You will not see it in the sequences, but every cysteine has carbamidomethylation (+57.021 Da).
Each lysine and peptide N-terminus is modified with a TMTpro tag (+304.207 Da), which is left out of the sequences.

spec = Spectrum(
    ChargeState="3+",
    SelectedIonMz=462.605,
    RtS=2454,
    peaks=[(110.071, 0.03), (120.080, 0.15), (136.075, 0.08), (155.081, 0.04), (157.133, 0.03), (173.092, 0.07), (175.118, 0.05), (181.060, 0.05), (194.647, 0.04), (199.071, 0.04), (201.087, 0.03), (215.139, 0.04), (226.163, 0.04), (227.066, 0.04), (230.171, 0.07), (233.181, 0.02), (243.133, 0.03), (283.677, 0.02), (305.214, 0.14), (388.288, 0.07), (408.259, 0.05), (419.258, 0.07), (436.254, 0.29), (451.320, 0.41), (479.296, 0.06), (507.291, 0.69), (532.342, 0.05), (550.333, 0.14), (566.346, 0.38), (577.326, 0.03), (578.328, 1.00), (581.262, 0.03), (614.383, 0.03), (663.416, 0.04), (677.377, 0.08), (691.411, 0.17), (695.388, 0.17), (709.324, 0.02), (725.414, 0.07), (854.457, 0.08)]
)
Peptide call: MAALEDK [high]
Mods: only the fixed ones | Theoretical neutral mass: 1384.7881 Da | Cleavages seen: 6 of 6 | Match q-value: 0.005 | Protein: Liprin-alpha-1 (PPFIA1, Q13136) | Organism: Homo sapiens | Observed mass: 1384.793 Da | Order not shown by the fragments: none
Annotation: 578.328: b3, 507.291: b2, 451.320: y1, 566.346: y2, 436.254: b1, 695.388: y3, 691.411: b4, 550.333: a3, 305.214: whole tag, 677.377: y3-18, 479.296: a2, 408.259: a1, 663.416: a4, 215.139: internal LE-28, 226.163: y1(2+), 243.133: internal LE, 283.677: y2(2+)

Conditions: Sample organism: Homo sapiens. Sample details: material: cells. Peptides were generated by digestion with trypsin. The fragmentation method was HCD.